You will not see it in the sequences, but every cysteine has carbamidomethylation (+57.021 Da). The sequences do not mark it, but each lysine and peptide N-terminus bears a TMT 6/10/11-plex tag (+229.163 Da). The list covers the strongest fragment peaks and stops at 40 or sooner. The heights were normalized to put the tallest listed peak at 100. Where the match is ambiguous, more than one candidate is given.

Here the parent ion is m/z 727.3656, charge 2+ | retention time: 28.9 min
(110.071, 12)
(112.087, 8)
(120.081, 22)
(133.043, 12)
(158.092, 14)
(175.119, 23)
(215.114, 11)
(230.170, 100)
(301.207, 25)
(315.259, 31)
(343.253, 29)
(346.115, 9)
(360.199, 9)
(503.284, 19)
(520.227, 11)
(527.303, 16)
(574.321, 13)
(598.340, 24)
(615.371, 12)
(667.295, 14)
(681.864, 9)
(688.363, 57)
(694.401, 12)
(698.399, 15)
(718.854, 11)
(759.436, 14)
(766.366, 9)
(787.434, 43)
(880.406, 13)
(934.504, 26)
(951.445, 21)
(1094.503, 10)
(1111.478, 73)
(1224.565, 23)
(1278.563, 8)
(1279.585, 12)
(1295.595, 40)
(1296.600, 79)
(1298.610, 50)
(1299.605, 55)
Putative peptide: ICANVFCGAGR [0.99]
Modified residues: only the fixed ones
Elemental formula: C58[13C]4H101N18[15N]O17S2
Monoisotopic mass: 1452.7169 Da
Share of listed intensity explained: 60%
Bond coverage: 8 of 10
Protein match: Follistatin-related protein 1 (FSTL1, Q12841)
Position in protein: 30-40
Organism: Homo sapiens
Neutral mass: 1452.717 Da
Residues whose order the peaks leave open: G8-G10
Peak labels:
(110.071, 12) = ?
(112.087, 8) = imm(R-17)
(120.081, 22) = imm(F)
(133.043, 12) = imm(C(cam))
(158.092, 14) = y1-17
(175.119, 23) = y1
(215.114, 11) = y2-17
(230.170, 100) = cleaved tag
(301.207, 25) = ?
(315.259, 31) = a1
(343.253, 29) = b1
(346.115, 9) = int(CAN)
(360.199, 9) = y4
(503.284, 19) = b2
(520.227, 11) = y5
(527.303, 16) = ?
(574.321, 13) = b3
(598.340, 24) = ?
(615.371, 12) = ?
(667.295, 14) = y6
(681.864, 9) = ?
(688.363, 57) = b4
(694.401, 12) = ?
(698.399, 15) = ?
(718.854, 11) = precursor-17^2+
(759.436, 14) = a5
(766.366, 9) = y7
(787.434, 43) = b5
(880.406, 13) = y8
(934.504, 26) = b6
(951.445, 21) = y9
(1094.503, 10) = ?
(1111.478, 73) = y10
(1224.565, 23) = ?
(1278.563, 8) = ?
(1279.585, 12) = ?
(1295.595, 40) = ?
(1296.600, 79) = ?
(1298.610, 50) = ?
(1299.605, 55) = ?

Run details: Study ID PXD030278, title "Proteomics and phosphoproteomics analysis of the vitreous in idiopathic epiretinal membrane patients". The sample was sourced from Homo sapiens. The sample: material: vitreous humor. Digested with trypsin. Acquisition details: instrument Orbitrap Exploris 480, fragmentation HCD.